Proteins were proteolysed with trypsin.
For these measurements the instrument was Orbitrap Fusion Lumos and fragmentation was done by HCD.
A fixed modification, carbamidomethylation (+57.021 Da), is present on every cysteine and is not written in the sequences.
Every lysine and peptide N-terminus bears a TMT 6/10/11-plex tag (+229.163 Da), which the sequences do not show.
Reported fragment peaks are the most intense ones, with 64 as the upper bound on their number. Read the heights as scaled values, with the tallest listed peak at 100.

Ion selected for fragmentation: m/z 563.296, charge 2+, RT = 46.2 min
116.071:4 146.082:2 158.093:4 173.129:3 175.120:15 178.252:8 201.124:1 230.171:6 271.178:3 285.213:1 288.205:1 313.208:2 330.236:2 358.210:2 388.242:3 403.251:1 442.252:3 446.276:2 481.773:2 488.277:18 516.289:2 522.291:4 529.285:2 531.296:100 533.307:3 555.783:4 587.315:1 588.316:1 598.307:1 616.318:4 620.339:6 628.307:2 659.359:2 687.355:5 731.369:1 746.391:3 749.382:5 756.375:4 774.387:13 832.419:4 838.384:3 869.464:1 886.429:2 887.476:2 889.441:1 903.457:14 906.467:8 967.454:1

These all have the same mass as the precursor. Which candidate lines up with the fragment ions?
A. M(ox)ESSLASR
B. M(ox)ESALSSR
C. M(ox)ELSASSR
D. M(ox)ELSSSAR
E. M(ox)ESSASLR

E, that is, M(ox)ESSASLR. The counts of b and y ions that match are 5 for A, 4 for B, 3 for C, 3 for D and 7 for E.

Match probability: 99%
Assignments:
* 175.120 = y1
* 288.205 = y2
* 446.276 = y4
* 533.307 = y5
* 620.339 = y6
* 749.382 = y7
* 838.384 = b6
* 158.093 = y1-NH3
* 271.178 = y2-NH3
* 358.210 = y3-NH3
* 731.369 = y7-H2O
* 442.252 = b2-CH4SO
* 529.285 = b3-CH4SO
* 616.318 = b4-CH4SO
* 687.355 = b5-CH4SO
* 774.387 = b6-CH4SO
* 887.476 = b7-CH4SO
* 531.296 = p-CH4SO^2
* 230.171 = whole tag